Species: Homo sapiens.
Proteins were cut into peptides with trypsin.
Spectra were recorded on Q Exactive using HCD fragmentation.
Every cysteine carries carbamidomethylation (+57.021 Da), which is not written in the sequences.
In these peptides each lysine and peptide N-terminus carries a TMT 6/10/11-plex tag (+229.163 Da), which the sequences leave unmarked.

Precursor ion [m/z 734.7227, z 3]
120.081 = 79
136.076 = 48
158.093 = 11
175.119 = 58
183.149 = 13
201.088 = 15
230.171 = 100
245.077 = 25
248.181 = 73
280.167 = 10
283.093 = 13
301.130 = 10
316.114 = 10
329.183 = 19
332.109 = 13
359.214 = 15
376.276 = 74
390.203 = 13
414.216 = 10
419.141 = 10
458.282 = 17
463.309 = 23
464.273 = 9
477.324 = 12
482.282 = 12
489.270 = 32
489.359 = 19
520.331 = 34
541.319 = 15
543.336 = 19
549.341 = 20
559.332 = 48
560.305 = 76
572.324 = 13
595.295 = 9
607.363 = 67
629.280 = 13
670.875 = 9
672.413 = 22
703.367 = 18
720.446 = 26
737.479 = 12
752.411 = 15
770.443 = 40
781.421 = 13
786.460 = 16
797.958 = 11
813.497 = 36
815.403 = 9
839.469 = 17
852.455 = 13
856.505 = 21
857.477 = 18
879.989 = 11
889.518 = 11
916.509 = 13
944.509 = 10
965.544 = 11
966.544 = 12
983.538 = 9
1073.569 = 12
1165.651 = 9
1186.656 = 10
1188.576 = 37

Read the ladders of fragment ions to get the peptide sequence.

The precursor is at m/z 734.7227, its charge is 3+, and its neutral mass is 2201.146 Da.

For the y series, read from the C-terminus and start from water plus a proton (19.018):
y1 376.276: +357.258 = K(+229.16)
y2 463.309: +87.033 = S
y3 520.331: +57.022 = G
y4 607.363: +87.032 = S
y5 720.446: +113.083 = L/I
From the last y ion up to MH+: 1481.71 = a gap, not read here

We read the b series from the N-terminus, starting from a proton (1.007):
b1 390.203: +389.196 = C(+57.02) with the terminal +229.16
b2 489.270: +99.067 = V
b3 560.305: +71.035 = A
b5 770.443: +210.138 = tentatively L/I + P, order unknown
b6 857.477: +87.034 = S
b7 944.509: +87.032 = S
b9 1188.576: +244.067 = tentatively D + E, order unknown

Between the cleavages of b 1188.576 and y 720.446, by the precursor mass: 294.14 = perhaps F + F

What the steps support is CVA[210.138]SS[244.067][294.14]LSGSK; they leave the rest open. L is written for L/I.

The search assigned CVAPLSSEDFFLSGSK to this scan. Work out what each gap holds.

Gap 210.138 -> PL (210.137)
Gap 244.067 -> ED (244.070)
Gap 294.14 -> FF (294.137)
Calculated mass 2201.144 Da; observed 2201.146 Da.

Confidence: very high, 99%
Ion assignments: 120.081 [Imm-F], 230.171 [whole tag], 332.109 [int SED], 376.276 [y1], 390.203 [b1], 419.141 [int SSED], 463.309 [y2], 489.270 [b2], 520.331 [y3], 560.305 [b3], 607.363 [y4], 629.280 [int PLSSED], 720.446 [y5], 770.443 [b5], 839.469 [b6-H2O], 857.477 [b6], 916.509 [a7], 944.509 [b7], 1188.576 [b9]